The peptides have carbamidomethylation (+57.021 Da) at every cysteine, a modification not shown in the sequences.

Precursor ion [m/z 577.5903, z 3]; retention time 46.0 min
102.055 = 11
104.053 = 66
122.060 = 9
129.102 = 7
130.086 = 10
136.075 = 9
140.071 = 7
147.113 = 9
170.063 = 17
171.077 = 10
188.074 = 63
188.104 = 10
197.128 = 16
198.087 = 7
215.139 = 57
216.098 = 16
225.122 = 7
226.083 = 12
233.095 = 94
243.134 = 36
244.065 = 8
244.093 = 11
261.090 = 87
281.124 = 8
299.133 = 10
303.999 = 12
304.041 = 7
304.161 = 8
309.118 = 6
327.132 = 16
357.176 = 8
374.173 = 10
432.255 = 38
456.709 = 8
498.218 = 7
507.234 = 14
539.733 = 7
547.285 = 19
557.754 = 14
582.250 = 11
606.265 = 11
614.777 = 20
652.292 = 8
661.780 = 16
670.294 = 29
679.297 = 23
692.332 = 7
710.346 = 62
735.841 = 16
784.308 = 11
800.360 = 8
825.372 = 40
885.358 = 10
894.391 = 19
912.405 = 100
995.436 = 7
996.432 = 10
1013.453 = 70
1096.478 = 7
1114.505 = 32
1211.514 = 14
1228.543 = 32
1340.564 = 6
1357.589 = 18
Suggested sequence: MEIENTTSDYDREK - secure
Modifications: none
Mass error: +1.5 ppm
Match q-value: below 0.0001
From protein: Chaperonin GroEL (groEL, A0AAI8QI73)
Location: 350-363
Ion assignments:
immonium E: 102.055
immonium M: 104.053
y1-18: 129.102
y1-17: 130.086
immonium Y: 136.075
y1: 147.113
internal NT-28: 188.104
internal NT-18: 198.087
internal EI-28: 215.139
internal NT: 216.098
internal EI-18: 225.122
internal EN-18: 226.083
a2: 233.095
internal EI: 243.134
internal EN: 244.093
b2: 261.090
internal IEN: 357.176
b3: 374.173
y3: 432.255
y7(2+): 456.709
y8(2+): 507.234
y4: 547.285
y9(2+): 557.754
y10-17(2+): 606.265
y10(2+): 614.777
y11-18(2+): 670.294
y11(2+): 679.297
y5-18: 692.332
y5: 710.346
y12(2+): 735.841
b13-17(2+): 784.308
y13(2+): 800.360
y6: 825.372
y7-18: 894.391
y7: 912.405
y8-18: 995.436
y8-17: 996.432
y8: 1013.453
y9-18: 1096.478
y9: 1114.505
y10-17: 1211.514
y10: 1228.543
y11-17: 1340.564
y11: 1357.589

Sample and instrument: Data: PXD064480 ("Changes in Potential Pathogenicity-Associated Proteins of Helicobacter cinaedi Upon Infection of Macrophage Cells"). This one is from Helicobacter cinaedi CCUG 18818 = ATCC BAA-847. Sample conditions: strain: ATCC BAA-847. Protein digestion was performed with trypsin. What were the spectra measured on? Q Exactive HF.